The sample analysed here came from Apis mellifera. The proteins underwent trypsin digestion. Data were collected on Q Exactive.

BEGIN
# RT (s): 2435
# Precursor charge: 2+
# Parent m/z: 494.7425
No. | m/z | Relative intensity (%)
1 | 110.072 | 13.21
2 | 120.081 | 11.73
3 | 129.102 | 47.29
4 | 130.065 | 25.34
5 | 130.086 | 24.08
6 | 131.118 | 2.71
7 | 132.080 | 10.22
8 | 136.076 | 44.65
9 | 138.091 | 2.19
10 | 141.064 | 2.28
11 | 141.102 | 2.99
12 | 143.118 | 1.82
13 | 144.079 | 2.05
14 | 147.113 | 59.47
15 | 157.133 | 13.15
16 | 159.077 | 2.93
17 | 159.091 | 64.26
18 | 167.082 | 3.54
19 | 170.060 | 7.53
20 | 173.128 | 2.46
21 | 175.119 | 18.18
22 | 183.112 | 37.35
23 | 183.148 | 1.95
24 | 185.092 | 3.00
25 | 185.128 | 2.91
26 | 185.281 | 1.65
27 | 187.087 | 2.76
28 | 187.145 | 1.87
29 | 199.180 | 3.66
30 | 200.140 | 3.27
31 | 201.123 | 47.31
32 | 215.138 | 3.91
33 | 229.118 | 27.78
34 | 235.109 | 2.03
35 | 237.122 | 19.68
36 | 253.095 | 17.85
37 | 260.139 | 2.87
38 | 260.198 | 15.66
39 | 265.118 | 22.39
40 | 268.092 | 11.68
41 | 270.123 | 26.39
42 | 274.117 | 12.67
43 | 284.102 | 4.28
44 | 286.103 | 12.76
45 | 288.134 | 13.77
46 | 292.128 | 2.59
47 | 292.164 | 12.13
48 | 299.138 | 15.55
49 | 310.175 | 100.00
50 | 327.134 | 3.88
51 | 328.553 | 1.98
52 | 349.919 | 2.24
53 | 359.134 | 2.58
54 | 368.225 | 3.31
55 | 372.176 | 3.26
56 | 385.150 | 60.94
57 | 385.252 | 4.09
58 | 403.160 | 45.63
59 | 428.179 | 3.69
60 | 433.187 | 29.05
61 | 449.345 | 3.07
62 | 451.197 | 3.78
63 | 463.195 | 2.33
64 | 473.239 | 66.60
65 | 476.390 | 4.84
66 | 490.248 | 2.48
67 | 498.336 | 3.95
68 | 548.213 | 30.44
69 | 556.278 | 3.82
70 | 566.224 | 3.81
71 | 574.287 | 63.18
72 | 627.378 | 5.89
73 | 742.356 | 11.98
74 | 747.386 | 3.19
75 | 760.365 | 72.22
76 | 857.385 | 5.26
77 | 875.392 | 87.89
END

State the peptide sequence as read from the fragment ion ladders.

The precursor appears at m/z 494.7425 with charge 2+; its neutral mass is 987.470 Da.

y ladder, starting at 19.018 for water plus a proton, read from the C-terminus:
y1 147.113: +128.095 = K
y2 310.175: +163.062 = Y
y3 473.239: +163.064 = Y
y4 574.287: +101.048 = T
y5 760.365: +186.078 = W
y6 875.392: +115.027 = D
The last y ion falls 113.09 short of MH+, which corresponds to L/I

The matching peptide is IDWTYYK; 987.470 Da is its calculated mass. The steps do not tell L from I, so the letters chosen there are not shown by the ladders.

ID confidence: very high
Ions assigned:
y1-H2O 129.10
y1-NH3 130.09
immonium Y 136.08
y1 147.11
immonium W 159.09
a2 201.12
b2 229.12
TY-CO internal 237.12
WT-CO internal 260.14
TY internal 265.12
WT-H2O internal 270.12
WT internal 288.13
y2-H2O 292.16
YY-CO internal 299.14
y2 310.18
YY internal 327.13
y5-NH3(2+) 372.18
DWT-H2O internal 385.15
DWT internal 403.16
TYY internal 428.18
WTY-H2O internal 433.19
WTY internal 451.20
y3 473.24
y4-H2O 556.28
DWTY internal 566.22
y4 574.29
y5-H2O 742.36
y5 760.37
y6-H2O 857.39
y6 875.39